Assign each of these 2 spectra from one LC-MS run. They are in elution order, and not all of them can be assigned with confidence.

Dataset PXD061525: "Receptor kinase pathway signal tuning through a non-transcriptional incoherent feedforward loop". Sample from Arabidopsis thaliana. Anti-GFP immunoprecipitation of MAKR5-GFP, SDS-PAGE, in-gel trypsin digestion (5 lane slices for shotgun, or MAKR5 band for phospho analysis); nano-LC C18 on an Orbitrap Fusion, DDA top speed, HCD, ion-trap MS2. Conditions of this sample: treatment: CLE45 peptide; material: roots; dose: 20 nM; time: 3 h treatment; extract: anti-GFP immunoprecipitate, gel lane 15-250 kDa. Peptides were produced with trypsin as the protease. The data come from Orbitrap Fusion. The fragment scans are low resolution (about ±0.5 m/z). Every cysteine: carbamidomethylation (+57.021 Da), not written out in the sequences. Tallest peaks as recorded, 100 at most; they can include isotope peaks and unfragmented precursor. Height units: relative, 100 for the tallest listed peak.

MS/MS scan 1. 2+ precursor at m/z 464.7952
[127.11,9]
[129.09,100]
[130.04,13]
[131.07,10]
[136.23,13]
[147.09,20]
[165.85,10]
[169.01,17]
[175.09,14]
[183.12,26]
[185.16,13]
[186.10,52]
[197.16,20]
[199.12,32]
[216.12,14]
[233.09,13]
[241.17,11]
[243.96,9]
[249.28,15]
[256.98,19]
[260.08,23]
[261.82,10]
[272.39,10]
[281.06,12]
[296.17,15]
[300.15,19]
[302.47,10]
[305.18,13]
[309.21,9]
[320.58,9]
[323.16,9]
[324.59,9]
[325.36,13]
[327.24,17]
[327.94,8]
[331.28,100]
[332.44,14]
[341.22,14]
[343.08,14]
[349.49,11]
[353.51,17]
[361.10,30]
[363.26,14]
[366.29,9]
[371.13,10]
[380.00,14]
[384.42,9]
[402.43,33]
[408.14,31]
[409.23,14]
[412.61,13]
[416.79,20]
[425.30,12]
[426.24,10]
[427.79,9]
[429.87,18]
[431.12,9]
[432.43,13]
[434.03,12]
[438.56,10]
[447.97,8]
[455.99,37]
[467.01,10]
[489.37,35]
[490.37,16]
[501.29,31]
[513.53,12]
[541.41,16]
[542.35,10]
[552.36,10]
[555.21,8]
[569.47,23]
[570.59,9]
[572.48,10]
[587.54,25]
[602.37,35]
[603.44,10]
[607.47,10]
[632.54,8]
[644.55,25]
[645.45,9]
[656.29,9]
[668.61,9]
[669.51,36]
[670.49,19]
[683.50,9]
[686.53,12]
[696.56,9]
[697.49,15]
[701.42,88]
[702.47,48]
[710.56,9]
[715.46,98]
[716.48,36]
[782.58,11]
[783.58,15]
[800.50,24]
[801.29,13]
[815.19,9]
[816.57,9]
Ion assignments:
- 147.09: y(1)+
- 331.28: y(3)+
- 402.43: y(4)+
- 489.37: y(5)+
- 602.37: y(6)+
- 701.42: y(7)+
- 800.50: y(8)+
- 327.24: b(3)+
- 129.09: y(1)-H2O+
- 216.12: y(2)-H2O+
- 309.21: b(3)-H2O+
- 455.99: p-H2O++
- 490.37: y(5)+ isotope
- 603.44: y(6)+ isotope
- 702.47: y(7)+ isotope
Proposed sequence: KVVISAPSK
Est. probability: 95%

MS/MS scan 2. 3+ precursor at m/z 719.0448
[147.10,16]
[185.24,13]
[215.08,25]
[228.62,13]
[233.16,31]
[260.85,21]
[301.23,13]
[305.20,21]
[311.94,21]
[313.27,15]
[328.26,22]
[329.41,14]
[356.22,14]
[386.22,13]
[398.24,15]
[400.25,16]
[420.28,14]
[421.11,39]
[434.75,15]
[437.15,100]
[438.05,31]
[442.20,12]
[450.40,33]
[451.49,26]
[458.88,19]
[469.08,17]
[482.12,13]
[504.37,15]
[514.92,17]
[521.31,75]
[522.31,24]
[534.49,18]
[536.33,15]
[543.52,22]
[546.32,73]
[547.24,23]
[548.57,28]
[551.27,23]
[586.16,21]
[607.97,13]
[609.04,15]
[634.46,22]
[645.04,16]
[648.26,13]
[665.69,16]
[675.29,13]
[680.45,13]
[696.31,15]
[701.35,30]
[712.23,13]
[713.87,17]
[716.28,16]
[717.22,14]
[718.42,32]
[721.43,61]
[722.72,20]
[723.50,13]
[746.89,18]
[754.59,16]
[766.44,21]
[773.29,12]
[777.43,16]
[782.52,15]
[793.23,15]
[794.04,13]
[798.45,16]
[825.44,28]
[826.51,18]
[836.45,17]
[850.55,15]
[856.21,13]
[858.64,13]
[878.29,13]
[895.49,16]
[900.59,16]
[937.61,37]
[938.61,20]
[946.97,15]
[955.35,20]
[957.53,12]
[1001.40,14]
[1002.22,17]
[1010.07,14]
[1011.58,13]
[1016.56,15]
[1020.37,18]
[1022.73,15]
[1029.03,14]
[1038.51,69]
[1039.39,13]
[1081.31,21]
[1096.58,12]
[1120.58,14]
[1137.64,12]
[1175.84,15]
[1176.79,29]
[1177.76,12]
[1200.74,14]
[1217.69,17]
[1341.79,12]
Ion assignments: -
Proposed sequence: no reliable match